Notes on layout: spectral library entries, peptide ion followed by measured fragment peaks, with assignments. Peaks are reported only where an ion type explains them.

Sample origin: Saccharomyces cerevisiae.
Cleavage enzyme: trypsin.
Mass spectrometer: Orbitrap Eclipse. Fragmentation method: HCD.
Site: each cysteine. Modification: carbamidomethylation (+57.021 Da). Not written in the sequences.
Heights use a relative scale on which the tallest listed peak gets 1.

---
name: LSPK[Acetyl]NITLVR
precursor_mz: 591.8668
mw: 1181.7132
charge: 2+
m_z: [126.092,173.129,175.120,201.124,240.172,268.166,274.188,355.199,382.210,387.273,443.281,483.295,488.321,491.807,495.294,526.814,535.324,582.860,601.405,698.423,715.448,885.553,982.606,1069.635]
RelativeIntensity: [0.105,0.094,0.068,0.066,0.036,0.094,0.024,0.014,0.041,0.024,0.028,0.029,0.097,1.000,0.022,0.012,0.069,0.011,0.063,0.012,0.286,0.134,0.316,0.011]
label: ["imm(K(ac)-NH3)","a2+","y1+","b2+","internal PK[Acetyl]-CO","internal PK[Acetyl]","y2+","internal SPK[Acetyl]","internal PK[Acetyl]N","y3+","y7++","y8-NH3++","y4+","y8++","internal PK[Acetyl]NI","y9-NH3++","y9++","prec-H2O++","y5+","y6-NH3+","y6+","y7+","y8+","y9+"]
Estimated confidence: confident